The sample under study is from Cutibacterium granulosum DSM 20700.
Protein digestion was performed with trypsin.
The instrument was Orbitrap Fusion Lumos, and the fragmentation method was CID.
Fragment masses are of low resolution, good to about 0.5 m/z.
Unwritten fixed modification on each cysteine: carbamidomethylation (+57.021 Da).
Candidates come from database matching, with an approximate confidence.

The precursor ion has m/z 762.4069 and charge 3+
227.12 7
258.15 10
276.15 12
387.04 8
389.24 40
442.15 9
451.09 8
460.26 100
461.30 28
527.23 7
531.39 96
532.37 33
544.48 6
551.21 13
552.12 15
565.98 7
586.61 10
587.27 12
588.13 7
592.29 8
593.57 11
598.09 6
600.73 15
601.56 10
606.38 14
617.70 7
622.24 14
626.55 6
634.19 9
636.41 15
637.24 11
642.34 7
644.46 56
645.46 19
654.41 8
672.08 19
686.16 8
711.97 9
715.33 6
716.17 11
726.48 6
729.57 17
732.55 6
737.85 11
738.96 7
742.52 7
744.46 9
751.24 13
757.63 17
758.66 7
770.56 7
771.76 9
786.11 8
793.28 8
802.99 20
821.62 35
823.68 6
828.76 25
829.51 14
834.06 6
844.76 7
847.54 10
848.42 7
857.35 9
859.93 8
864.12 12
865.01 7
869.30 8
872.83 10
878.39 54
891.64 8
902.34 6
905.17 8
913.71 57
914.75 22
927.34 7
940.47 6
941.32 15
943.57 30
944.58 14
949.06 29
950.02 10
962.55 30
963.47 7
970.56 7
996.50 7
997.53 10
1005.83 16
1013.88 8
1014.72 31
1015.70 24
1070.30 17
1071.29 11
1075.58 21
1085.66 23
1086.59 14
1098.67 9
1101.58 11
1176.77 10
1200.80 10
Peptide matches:
1) IEVSSRDDQAVAADALLAAIEK [99%]
Modifications: none
Chemical formula: C97H165N27O36
Precursor mass error: +3.4 ppm
Share of listed intensity explained: 53%
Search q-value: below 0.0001
Assigned peaks: y2-H2O at 258.15 | y2 at 276.15 | y3 at 389.24 | y4 at 460.26 | y4 M+1 at 461.30 | y5 at 531.39 | y5 M+1 at 532.37 | b12++ at 636.41 | y6 at 644.46 | y6 M+1 at 645.46 | b6-H2O at 654.41 | b13++ at 672.08 | b14++ at 729.57 | y7 at 757.63 | y7 M+1 at 758.66 | b16++ at 821.62 | b17++ at 878.39 | b8 at 902.34 | b18++ at 913.71 | y9 at 943.57 | y9 M+1 at 944.58 | b19++ at 949.06 | b20++ at 1005.83 | y10 at 1014.72 | y10 M+1 at 1015.70 | b21++ at 1070.30 | y11 at 1085.66 | b10 at 1101.58